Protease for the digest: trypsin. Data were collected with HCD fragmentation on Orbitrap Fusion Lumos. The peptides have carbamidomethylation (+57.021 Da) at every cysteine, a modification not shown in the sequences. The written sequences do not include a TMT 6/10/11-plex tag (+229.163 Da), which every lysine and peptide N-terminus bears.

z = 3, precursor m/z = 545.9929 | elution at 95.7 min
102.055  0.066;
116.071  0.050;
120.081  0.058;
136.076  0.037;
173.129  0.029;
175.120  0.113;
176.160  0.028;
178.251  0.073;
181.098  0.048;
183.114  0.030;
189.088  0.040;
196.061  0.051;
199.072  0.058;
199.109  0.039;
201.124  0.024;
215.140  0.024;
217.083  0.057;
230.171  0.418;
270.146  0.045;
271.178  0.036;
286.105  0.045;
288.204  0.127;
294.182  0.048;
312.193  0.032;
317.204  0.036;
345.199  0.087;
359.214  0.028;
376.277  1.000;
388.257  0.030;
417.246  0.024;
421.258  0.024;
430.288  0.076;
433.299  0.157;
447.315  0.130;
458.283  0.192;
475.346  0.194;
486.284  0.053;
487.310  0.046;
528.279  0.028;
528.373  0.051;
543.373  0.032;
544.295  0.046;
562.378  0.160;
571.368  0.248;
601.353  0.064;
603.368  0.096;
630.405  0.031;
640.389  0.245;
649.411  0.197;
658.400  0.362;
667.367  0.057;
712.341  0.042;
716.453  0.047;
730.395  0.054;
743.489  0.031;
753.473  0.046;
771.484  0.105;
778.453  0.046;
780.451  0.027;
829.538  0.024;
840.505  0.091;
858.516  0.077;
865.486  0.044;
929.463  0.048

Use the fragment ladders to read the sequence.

The precursor is at m/z 545.9929, its charge is 3+, and its neutral mass is 1634.957 Da.

Here is the y series, read from the C-terminus and starting from water plus a proton (19.018):
y1 376.277: +357.259 = K(+229.16)
y2 475.346: +99.069 = V
y3 562.378: +87.032 = S
y4 649.411: +87.033 = S
y5 778.453: +129.042 = E
y6 865.486: +87.033 = S
The gap from the last y ion to the whole peptide (MH+) is 770.48, which corresponds to a gap that this step does not resolve

Reading the b ions from the N-terminus, with a proton (1.007) as the start:
b1 345.199: +344.192 = D with the terminal +229.16
b2 458.283: +113.084 = L/I
b3 571.368: +113.085 = L/I
b4 658.400: +87.032 = S
b5 771.484: +113.084 = L/I
b6 858.516: +87.032 = S

The peptide matched here is DLLSLSESSVK; its mass is calculated as 1634.950 Da. Note that the steps do not separate L from I.

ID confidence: 99%
Peaks accounted for: 376.277 -> y1; 230.171 -> whole tag; 658.400 -> b4; 571.368 -> b3; 640.389 -> b4-H2O; 649.411 -> y4; 475.346 -> y2; 458.283 -> b2; 562.378 -> y3; 771.484 -> b5; 840.505 -> b6-H2O; 345.199 -> b1; 858.516 -> b6; 430.288 -> a2; 102.055 -> E immonium; 199.072 -> int SE-H2O; 217.083 -> int SE; 753.473 -> b5-H2O; 778.453 -> y5; 865.486 -> y6; 189.088 -> int SE-CO; 317.204 -> a1; 543.373 -> a3; 743.489 -> a5; 630.405 -> a4; 183.114 -> int LS-H2O; 173.129 -> int LS-CO; 201.124 -> int LS